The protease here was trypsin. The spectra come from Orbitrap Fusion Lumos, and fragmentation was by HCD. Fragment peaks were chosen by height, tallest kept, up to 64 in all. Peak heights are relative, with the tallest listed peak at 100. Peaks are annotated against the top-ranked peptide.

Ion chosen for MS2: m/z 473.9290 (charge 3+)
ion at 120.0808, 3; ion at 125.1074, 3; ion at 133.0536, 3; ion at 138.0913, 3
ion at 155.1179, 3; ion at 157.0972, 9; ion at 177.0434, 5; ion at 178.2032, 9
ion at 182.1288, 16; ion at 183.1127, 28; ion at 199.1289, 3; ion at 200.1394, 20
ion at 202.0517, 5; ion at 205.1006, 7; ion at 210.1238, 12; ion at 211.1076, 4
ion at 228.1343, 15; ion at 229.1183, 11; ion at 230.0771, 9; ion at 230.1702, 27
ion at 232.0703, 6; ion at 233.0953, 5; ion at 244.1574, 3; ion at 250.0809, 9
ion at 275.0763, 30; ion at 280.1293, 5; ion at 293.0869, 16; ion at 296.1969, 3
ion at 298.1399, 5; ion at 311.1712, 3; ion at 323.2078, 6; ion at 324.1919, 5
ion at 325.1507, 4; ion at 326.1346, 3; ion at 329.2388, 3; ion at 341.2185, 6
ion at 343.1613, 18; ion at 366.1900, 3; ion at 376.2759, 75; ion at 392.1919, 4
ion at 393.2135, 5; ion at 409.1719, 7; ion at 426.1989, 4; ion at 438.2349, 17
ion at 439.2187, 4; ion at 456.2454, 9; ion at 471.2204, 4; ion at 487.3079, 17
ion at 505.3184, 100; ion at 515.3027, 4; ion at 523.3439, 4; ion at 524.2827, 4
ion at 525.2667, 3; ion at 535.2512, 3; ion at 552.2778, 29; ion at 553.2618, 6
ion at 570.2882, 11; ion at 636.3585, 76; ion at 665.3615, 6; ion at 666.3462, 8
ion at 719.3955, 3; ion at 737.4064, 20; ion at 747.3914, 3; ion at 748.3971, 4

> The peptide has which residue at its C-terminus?
K = lysine.

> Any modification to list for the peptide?
Yes (a TMT 6/10/11-plex tag on K10).

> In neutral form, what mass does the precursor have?
1418.765 Da, from (m/z − 1.00728) × 3.

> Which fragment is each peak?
{"376.2759": "y1+ +K[+229.1629]", "505.3184": "y2+ +E", "636.3585": "y3+ +M", "737.4064": "y4+ +T", "228.1343": "b2+ +QV", "341.2185": "b3+ +L", "456.2454": "b4+ +D", "570.2882": "b5+ +N", "487.3079": "y2-H2O+", "244.1574": "y2-H2O++", "719.3955": "y4-H2O+", "210.1238": "b2-H2O+", "211.1076": "b2-NH3+", "323.2078": "b3-H2O+", "324.1919": "b3-NH3+", "438.2349": "b4-H2O+", "439.2187": "b4-NH3+", "552.2778": "b5-H2O+", "553.2618": "b5-NH3+", "665.3615": "b6-H2O+", "666.3462": "b6-NH3+", "200.1394": "a2+", "205.1006": "internal-TM-CO", "229.1183": "internal-LD", "230.0771": "internal-DN", "233.0953": "internal-TM", "343.1613": "internal-LDN", "230.1702": "cleaved tag"}

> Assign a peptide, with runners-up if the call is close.
QVLDNLTMEK[+229.1629]
Est. probability: 0.99
Also possible: nothing close

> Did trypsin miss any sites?
Zero.